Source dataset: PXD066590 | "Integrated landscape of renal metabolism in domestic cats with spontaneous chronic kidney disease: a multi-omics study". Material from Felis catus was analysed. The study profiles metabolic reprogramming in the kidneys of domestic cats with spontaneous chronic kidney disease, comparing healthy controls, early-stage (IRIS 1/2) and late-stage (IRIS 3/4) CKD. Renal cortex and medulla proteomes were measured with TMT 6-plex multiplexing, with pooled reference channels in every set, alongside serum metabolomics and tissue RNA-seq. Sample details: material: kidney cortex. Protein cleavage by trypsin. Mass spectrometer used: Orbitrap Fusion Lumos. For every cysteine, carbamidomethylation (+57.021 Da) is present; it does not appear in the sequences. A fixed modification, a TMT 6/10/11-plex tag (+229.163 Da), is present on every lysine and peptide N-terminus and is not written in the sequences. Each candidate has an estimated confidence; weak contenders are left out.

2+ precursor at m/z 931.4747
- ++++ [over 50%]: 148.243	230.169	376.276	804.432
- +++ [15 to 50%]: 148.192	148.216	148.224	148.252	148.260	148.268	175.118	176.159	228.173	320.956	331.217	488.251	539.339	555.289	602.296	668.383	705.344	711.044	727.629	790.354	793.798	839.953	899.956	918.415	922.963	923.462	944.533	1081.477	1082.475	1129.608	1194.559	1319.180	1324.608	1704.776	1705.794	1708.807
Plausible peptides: {"EENMGQYIEYK": 0.99}
Calculated monoisotopic mass: 1860.9333 Da; Explained intensity: 44%; From protein: 15-hydroxyprostaglandin dehydrogenase [NAD(+)] (HIBADH, A0ABI7WT88); Protein positions: 232-242; Organism: Felis catus; Residues whose order the peaks leave open: E1-E2
Assignments:
| m/z | ion |
|---|---|
| 376.276 | y1 +K |
| 539.339 | y2 +Y |
| 668.383 | y3 +E |
| 944.533 | y5 +YI |
| 1129.608 | y7 +GQ |
| 488.251 | b2 +EE |
| 602.296 | b3 +N |
| 790.354 | b5 +MG |
| 918.415 | b6 +Q |
| 1081.477 | b7 +Y |
| 1194.559 | b8 +I |
| 331.217 | a1 |
| 922.963 | parent-NH3^2+ |
| 230.169 | whole tag |
| 923.462 | parent-NH3^2+ 13C |
| 1082.475 | b7 13C |